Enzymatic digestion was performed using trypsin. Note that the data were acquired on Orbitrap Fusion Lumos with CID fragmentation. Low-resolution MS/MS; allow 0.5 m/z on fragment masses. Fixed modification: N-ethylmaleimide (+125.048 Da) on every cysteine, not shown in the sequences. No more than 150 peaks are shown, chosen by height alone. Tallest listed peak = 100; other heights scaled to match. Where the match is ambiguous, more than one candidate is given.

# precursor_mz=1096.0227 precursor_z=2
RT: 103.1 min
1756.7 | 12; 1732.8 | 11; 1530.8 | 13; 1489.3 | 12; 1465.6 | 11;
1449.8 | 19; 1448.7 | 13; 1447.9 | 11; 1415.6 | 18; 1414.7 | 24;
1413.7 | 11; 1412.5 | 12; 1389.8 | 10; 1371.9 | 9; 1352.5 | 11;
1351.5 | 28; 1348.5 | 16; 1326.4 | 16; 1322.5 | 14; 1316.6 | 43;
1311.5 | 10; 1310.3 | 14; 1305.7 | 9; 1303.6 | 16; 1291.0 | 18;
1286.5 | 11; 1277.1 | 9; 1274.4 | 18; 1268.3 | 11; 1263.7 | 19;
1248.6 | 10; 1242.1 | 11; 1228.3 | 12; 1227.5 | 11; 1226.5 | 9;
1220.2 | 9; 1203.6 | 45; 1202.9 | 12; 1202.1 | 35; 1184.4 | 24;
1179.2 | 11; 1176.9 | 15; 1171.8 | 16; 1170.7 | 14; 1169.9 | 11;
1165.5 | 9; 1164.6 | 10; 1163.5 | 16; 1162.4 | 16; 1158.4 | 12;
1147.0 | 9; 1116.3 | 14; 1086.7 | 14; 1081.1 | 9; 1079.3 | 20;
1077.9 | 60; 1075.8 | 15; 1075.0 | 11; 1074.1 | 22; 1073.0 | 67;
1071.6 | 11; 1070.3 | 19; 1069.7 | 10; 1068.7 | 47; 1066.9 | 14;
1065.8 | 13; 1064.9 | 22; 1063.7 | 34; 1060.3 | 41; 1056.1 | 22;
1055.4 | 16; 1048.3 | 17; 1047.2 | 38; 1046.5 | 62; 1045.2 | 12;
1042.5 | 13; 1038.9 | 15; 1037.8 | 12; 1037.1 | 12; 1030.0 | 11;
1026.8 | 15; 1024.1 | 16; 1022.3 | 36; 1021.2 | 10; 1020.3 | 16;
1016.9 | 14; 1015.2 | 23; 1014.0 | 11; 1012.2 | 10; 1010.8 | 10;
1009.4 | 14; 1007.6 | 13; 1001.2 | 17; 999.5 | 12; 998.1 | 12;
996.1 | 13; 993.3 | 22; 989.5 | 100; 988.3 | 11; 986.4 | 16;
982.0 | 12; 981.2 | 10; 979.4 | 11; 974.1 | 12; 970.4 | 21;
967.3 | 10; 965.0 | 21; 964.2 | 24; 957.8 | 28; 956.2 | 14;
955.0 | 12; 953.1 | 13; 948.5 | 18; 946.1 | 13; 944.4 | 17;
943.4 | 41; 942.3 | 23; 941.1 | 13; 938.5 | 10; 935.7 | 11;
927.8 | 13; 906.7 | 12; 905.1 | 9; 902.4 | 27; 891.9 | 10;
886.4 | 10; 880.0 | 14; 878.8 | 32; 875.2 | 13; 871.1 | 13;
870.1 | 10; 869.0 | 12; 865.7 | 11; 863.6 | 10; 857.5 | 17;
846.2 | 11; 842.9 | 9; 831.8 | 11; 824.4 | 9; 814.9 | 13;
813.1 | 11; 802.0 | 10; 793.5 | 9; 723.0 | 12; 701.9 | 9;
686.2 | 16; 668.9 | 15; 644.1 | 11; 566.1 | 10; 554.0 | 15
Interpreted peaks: y9 = 989.5, y11 = 1203.6, y12 = 1316.6, y16++ = 878.8, y8 = 902.4, b9-H2O = 970.4, y6 = 686.2, y14 = 1530.8, b8 = 875.2, y16 = 1756.7, b9 = 988.3, b16 = 1732.8
Candidates, best first:
* TSDMPEDVLDVSSENLAQLK (confidence 0.95)
Modifications: none; Theoretical neutral mass: 2190.0362 Da; Precursor mass error: -2.4 ppm; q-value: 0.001; Measured neutral mass: 2190.031 Da